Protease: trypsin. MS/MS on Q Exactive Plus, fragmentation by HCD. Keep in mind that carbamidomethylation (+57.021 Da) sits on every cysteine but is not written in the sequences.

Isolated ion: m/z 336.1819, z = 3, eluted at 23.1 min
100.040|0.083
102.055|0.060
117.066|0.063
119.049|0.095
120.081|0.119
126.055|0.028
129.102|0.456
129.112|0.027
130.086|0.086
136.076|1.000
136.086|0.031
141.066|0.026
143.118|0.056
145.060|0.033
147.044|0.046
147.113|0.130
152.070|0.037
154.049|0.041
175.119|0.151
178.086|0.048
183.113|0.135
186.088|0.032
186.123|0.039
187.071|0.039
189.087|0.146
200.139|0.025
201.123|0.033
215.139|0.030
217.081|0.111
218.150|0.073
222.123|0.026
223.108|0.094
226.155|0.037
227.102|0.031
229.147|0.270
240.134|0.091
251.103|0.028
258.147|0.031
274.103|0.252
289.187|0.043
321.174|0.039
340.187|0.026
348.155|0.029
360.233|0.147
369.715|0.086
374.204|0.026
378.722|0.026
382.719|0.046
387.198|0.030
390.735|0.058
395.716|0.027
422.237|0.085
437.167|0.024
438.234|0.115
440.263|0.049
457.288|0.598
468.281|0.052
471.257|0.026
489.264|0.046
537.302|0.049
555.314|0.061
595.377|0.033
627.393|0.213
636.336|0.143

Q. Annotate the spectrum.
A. {"y1 +R": 175.119, "y3 +GK": 360.233, "y4 +P": 457.288, "y4(2+)": 229.147, "y6 +GL": 627.393, "y7(2+) +E": 378.722, "y8(2+) +S": 422.237, "b2 +YS": 251.103, "b4 +EG": 437.167, "y4-NH3": 440.263, "y7-H2O(2+)": 369.715, "a2": 223.108, "internal GK": 186.123, "internal EG": 187.071, "internal SE-CO": 189.087, "internal SE": 217.081, "internal SEG": 274.103, "imm E": 102.055, "imm Y": 136.076}

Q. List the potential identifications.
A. {"YSEGLPGKR": 0.99}

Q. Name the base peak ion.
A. Peak at m/z 136.076, assigned imm Y: the immonium ion of tyrosine.